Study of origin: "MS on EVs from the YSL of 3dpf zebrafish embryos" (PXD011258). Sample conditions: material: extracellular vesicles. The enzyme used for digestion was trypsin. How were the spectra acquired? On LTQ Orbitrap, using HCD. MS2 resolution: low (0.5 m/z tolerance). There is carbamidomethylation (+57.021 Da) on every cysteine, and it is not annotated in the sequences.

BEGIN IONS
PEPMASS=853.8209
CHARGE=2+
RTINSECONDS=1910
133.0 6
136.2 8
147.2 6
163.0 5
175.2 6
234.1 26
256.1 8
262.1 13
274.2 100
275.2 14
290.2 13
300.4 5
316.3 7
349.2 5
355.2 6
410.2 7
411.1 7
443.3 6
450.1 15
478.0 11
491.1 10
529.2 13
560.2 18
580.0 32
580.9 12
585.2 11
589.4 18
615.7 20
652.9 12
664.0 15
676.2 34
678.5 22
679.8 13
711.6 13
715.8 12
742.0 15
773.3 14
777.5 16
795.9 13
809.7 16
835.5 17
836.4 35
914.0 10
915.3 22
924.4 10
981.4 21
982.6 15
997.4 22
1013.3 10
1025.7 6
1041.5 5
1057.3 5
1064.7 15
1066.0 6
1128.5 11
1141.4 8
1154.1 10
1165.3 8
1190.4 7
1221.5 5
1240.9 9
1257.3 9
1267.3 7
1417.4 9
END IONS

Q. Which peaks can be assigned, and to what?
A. y1 +K (147.2) | y2 +S (234.1) | y3 +D (349.2) | y4 +E (478.0) | y6 +PT (676.2) | y7 +T (777.5) | y8 +F (924.4) | y9 +G (981.4) | y11 +EM(ox) (1257.3) | y12 +C (1417.4) | b2 +CE (290.2) | b3 +C (450.1) | b8-H2O (1013.3) | a1 (133.0) | a2 (262.1) | y10 or b9 (1128.5) | y9 M+1 (982.6)

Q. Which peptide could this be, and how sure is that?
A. CECEM(ox)GFTPTEDSK
Estimated probability: 0.99
Not ruled out: none